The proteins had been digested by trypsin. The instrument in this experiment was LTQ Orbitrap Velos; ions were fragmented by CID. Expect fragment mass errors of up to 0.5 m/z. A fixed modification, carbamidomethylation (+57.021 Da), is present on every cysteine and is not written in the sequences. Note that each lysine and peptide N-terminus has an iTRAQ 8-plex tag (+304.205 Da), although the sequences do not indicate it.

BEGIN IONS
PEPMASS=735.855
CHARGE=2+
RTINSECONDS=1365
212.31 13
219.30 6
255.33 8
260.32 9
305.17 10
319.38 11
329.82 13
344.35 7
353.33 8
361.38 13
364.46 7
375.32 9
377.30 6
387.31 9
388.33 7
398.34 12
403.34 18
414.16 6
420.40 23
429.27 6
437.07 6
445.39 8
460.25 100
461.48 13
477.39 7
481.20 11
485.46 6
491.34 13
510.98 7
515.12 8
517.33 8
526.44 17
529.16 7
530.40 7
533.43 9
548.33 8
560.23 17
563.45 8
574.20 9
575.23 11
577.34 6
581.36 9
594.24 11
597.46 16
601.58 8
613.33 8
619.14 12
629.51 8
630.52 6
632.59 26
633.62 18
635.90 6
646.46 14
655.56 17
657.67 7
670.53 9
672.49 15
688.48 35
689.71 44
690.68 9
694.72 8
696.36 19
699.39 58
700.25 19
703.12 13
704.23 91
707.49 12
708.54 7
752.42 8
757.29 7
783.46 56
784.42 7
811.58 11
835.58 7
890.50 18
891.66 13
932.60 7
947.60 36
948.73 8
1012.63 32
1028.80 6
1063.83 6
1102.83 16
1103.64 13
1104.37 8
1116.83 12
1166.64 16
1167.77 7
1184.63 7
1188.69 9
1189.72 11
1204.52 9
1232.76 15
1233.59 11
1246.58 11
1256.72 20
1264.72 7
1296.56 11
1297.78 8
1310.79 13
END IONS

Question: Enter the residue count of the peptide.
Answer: Peptide length = 10 residues.

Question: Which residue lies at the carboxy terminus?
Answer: That is arginine (R).

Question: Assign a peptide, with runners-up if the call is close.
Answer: M[Oxidation]ESDLDVADR
Confidence in the match: 0.95
Other possibilities: none

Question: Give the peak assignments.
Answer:
| m/z | ion |
|---|---|
| 361.38 | y3 |
| 460.25 | y4 |
| 575.23 | y5 |
| 688.48 | y6 |
| 890.50 | y8 |
| 581.36 | b2 |
| 783.46 | b4 |
| 1296.56 | b9 |
| 344.35 | y3-NH3 |
| 670.53 | y6-H2O |
| 563.45 | b2-H2O |
| 784.42 | b4 iso1 |
| 891.66 | y8 iso1 |